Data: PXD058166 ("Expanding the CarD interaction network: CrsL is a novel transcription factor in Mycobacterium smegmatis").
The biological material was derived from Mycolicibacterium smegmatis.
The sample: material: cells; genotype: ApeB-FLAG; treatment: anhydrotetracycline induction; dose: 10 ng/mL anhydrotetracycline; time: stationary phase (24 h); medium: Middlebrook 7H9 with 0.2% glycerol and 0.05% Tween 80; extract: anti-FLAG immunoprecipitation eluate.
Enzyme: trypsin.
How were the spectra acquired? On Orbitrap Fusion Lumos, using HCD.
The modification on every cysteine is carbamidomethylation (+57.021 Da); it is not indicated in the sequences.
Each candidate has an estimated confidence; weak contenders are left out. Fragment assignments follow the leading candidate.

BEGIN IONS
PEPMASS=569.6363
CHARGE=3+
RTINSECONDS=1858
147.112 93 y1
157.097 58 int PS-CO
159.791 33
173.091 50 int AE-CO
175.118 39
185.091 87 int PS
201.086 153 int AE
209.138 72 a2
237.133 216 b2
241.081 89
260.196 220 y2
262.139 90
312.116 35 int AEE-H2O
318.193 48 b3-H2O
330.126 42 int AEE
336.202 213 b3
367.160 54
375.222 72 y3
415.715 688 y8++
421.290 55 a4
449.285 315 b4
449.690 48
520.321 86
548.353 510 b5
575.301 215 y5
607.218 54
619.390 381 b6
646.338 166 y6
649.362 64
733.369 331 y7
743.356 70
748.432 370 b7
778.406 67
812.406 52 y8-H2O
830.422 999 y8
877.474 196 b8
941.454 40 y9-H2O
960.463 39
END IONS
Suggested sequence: HVVIVAEEPSAAEDLK (near certain)
Matched intensity: 89%
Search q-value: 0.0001
From protein: Thiamin pyrophosphokinase, catalytic domain protein (MSMEG_3748, A0QYQ8)
Residues: 182-197
Order not fixed by the main ion series: H1-V2, A12-E13